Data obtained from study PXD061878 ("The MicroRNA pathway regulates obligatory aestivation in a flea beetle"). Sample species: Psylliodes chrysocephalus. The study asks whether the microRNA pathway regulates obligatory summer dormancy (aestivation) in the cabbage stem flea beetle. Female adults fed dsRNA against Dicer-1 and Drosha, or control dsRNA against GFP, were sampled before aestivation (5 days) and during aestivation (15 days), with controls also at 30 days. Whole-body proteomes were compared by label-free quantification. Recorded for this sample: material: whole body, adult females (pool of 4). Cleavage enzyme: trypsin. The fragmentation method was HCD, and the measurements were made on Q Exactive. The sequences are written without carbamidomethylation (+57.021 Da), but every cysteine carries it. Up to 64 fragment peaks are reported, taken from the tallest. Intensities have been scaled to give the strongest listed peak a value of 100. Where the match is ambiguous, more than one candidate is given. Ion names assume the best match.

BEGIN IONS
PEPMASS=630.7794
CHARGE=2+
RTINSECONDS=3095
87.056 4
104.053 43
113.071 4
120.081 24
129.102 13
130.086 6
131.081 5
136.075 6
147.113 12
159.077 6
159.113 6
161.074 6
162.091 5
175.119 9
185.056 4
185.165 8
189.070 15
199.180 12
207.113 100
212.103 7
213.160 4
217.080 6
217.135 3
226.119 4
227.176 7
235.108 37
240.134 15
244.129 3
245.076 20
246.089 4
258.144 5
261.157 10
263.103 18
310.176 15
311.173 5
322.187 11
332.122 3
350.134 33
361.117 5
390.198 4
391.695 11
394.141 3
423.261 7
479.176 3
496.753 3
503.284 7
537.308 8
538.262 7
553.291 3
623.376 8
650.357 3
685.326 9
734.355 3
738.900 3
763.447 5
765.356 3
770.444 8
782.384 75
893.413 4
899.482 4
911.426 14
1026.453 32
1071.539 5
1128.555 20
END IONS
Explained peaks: y_1 +R at 175.119, y_2 +F at 322.187, y_4 +SE at 538.262, y_5 +F at 685.326, y_6 +P at 782.384, y_6^2+ at 391.695, y_7 +E at 911.426, y_8 +D at 1026.453, b_2 +SF at 235.108, b_3 +D at 350.134, b_4 +E at 479.176, y_6-NH3 at 765.356, y_7-H2O at 893.413, b_3-H2O at 332.122, a_2 at 207.113, internal-SE at 217.080, internal-DE at 245.076, internal-FD at 263.103, immonium F at 120.081
Ranking: {"SFDEPFSEFR": "confident, 99%"}
Precursor error: -1.3 ppm | Explained intensity: 56% | From protein: Cytochrome P450 (PSYICH_LOCUS11538, A0A9P0GI74) | Location: 193-202 | Protein's organism: Psylliodes chrysocephalus | Measured neutral mass: 1259.544 Da | Residues whose order the peaks leave open: S1-F2, S7-E8